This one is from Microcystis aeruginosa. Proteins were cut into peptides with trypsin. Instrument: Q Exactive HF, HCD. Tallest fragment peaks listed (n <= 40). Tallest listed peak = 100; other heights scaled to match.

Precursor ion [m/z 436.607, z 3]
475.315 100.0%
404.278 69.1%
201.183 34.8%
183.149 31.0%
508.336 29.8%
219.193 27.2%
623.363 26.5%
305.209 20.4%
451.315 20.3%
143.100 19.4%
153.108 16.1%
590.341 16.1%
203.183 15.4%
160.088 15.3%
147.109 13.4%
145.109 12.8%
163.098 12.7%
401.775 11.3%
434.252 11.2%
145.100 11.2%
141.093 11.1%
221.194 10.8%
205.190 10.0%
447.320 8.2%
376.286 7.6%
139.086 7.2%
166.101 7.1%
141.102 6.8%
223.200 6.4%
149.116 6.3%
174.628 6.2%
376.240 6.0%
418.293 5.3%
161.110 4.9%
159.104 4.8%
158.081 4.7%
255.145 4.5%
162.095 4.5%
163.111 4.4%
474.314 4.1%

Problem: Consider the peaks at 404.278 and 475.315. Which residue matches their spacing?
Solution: Between the peaks lies a gap of 71.037, matching alanine (A), for which the residue mass is 71.037.

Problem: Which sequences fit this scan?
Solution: (itraq8)-VAPIDGK(itraq8) (99%)

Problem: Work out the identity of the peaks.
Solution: 451.32 (y(1)), 508.34 (y(2)), 623.36 (y(3)), 404.28 (b(1)), 475.32 (b(2)), 376.29 (a(1)), 447.32 (a(2)), 305.21 (whole tag)

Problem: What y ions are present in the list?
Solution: y1, y2 and y3.

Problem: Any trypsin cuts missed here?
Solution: No missed cleavages.

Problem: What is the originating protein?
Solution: SnoaL-like domain-containing protein (MAE_07350, B0JQ98), residues 108 to 114.

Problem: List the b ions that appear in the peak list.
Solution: b1 and b2.